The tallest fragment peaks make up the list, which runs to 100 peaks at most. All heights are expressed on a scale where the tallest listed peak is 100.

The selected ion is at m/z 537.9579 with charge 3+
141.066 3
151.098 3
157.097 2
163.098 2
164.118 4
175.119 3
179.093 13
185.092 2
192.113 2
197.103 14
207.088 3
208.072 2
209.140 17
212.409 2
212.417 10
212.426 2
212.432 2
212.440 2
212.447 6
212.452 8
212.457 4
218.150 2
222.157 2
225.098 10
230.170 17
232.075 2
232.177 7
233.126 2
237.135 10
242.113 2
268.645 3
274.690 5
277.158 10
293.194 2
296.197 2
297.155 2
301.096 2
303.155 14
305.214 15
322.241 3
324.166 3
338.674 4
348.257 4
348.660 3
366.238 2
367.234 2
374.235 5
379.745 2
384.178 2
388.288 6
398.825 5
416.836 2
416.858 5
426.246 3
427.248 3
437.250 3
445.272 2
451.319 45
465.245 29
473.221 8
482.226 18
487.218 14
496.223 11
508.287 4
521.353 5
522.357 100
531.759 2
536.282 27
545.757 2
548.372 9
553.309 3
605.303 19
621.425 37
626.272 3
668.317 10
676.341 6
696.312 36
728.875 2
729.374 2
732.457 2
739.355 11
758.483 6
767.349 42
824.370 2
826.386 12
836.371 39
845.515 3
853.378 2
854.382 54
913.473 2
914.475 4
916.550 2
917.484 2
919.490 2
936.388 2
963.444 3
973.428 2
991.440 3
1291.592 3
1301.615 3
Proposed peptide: (tmtpro)-C(cam)AC(cam)ASHVAK(tmtpro) 0.99
Modified residues: a TMTpro tag on the N-terminus, carbamidomethylation on C1, carbamidomethylation on C3 and a TMTpro tag on K9 | Formula: C55[13C]14H116N16[15N]4O19S2 | Monoisotopic mass: 1610.8518 Da | Precursor error: +0.0 ppm | Backbone bonds with an ion: 8 of 8 | Taxon: Rattus norvegicus | Observed mass: 1610.852 Da | Order taken from the database: none
Fragment ions: 197.10 is internal SH-CO, 207.09 is internal SH-H2O, 209.14 is internal HV-CO, 225.10 is internal SH, 232.08 is internal AC(cam), 237.14 is internal HV, 305.21 is cleaved tag, 324.17 is internal SHV, 379.75 is y4^2, 437.25 is a1, 451.32 is y1, 465.25 is b1, 487.22 is b6-H2O^2, 496.22 is b6^2, 508.29 is a2, 522.36 is y2, 536.28 is b2, 545.76 is b7^2, 621.43 is y3, 668.32 is a3, 696.31 is b3, 739.36 is a4, 758.48 is y4, 767.35 is b4, 826.39 is a5, 836.37 is b5-H2O, 845.52 is y5, 854.38 is b5, 916.55 is y6, 963.44 is a6, 973.43 is b6-H2O, 991.44 is b6

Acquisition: Sample origin: Rattus norvegicus. Recorded for this sample: material: whole brain. The proteins had been digested by trypsin. Instrument used: Orbitrap Fusion. Fragmentation used: HCD.